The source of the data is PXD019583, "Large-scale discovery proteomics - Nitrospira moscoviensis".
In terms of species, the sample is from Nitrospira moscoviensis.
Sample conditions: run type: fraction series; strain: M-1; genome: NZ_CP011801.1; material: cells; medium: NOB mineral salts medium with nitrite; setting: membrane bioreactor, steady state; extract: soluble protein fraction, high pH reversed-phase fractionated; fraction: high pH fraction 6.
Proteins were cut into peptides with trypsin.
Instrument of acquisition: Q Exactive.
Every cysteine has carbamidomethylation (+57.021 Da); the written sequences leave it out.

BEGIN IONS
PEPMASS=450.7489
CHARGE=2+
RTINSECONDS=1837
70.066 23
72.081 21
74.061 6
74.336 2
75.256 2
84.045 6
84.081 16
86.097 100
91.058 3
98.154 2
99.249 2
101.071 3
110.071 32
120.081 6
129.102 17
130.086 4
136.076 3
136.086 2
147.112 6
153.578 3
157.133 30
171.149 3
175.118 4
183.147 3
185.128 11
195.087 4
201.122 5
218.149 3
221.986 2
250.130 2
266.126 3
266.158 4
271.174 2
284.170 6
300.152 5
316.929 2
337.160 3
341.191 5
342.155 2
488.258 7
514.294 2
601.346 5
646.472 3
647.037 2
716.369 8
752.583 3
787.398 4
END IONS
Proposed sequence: LADIFGHK, confident, 99%
Mods: none
Precursor error: -3.6 ppm
Matched intensity: 69%
Backbone bonds with an ion: 7 of 7
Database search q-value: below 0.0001
From protein: phenylalanine--tRNA ligase (pheT, A0A0K2G731)
Protein positions: 133-140
Protein's organism: Nitrospira moscoviensis
Order not shown by the fragments: none
Marked peaks:
147.112 y1+
284.170 y2+
341.191 y3+
488.258 y4+
601.346 y5+
716.369 y6+
787.398 y7+
185.128 b2+
300.152 b3+
129.102 y1-H2O+
130.086 y1-NH3+
266.158 y2-H2O+
157.133 a2+
195.087 int(GH)
342.155 int(FGH)
84.081 Imm-K-NH3
86.097 Imm-L/I
110.071 Imm-H
120.081 Imm-F